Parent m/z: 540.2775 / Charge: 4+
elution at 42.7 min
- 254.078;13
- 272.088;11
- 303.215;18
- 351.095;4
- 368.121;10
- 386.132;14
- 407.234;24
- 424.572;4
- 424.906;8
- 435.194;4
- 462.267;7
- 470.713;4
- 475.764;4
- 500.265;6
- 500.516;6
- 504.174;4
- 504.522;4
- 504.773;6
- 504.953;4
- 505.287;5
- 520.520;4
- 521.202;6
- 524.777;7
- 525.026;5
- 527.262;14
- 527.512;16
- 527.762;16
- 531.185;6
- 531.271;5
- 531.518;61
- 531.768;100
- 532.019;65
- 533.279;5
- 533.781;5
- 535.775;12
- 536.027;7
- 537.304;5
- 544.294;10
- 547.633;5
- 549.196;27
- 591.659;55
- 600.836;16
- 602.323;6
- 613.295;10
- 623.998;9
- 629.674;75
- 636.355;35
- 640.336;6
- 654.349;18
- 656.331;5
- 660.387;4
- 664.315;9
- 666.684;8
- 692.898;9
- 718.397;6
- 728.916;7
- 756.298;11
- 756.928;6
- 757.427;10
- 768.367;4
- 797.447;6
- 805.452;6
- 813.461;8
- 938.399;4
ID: (+27.99)-DQNYPGAIAIHHPNVAEKR
Conf.: toss-up
Observed mass: 2157.081 Da
Ions assigned: b2-H2O 254.078 | b2 272.088 | y2 303.215 | b3-H2O 368.121 | b3 386.132 | y7²⁺ 407.234 | y11³⁺ 424.572 | y12³⁺ 462.267 | y8²⁺ 475.764 | y18⁴⁺ 504.522 | y18⁴⁺ iso1 504.773 | y14³⁺ 504.953 | y14³⁺ iso1 505.287 | a4 521.202 | b4-H2O 531.185 | p-H2O⁴⁺ 535.775 | p-NH3⁴⁺ 536.027 | y15³⁺ 537.304 | y9²⁺ 544.294 | b4 549.196 | y16³⁺ 591.659 | y10²⁺ 600.836 | y17³⁺ 629.674 | y11²⁺ 636.355 | b12-H2O²⁺ 664.315 | y12²⁺ 692.898 | b7-H2O 756.298 | y14²⁺ 756.928 | y14²⁺ iso1 757.427 | y15²⁺ 805.452 | y7 813.461

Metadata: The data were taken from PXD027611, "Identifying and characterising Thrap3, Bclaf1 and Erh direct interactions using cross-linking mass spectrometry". The biological source of the sample is Mus musculus. Experimental condition: strain: mouse embryonic stem cells; material: nuclear extract; treatment: DSSO cross-linking; extract: anti-ARID1A immunoprecipitation, high-pH reversed-phase fractionated. The peptides result from digestion with trypsin. Note that the data were acquired on Orbitrap Fusion Lumos with CID fragmentation.